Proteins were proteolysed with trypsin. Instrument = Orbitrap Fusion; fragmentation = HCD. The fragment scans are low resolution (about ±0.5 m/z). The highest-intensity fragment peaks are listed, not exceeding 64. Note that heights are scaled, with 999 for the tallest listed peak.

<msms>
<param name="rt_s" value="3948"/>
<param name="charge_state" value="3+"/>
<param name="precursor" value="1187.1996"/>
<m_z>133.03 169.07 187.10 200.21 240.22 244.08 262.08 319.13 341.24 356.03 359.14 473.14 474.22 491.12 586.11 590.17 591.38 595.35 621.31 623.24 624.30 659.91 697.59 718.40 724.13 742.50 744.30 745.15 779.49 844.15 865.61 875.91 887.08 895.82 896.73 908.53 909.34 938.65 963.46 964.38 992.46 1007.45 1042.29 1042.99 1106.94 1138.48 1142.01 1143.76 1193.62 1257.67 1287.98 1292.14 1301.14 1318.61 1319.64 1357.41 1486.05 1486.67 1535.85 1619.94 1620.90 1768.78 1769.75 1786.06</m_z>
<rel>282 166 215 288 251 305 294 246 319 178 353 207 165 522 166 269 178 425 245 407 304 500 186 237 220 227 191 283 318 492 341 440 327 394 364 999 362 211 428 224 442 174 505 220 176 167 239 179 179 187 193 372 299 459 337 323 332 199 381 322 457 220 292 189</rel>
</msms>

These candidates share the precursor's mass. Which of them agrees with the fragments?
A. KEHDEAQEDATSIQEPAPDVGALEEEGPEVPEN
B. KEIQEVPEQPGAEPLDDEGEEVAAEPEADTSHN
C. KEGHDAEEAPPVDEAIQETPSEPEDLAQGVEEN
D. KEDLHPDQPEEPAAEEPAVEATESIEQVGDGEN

Option D, KEDLHPDQPEEPAAEEPAVEATESIEQVGDGEN. b and y ions with a match: 5 for A, 4 for B, 5 for C and 25 for D.

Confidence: 99%
Ion assignments: b16(2+) (908.53); y5 (491.12); b19(2+) (1042.29); b11(2+) (659.91); b15(2+) (844.15); b11 (1318.61); b18(2+) (992.46); b8 (963.46); b10(2+) (595.35); b5 (623.24); b11 iso1 (1319.64); b27(2+) (1486.05); b25(2+) (1357.41); b14(2+) (779.49); b4(2+) or y2-H2O (244.08); y2 (262.08); y1 (133.03); y6 (590.17); b2-H2O (240.22); y3 (319.13); b21(2+) (1142.01); y7 (718.40); b8 iso1 (964.38); b29(3+) (1042.99); b3(2+) (187.10); y5-H2O (473.14); b13 (1486.67); b13(2+) (744.30); b3-NH3 (356.03); b20(2+) (1106.94)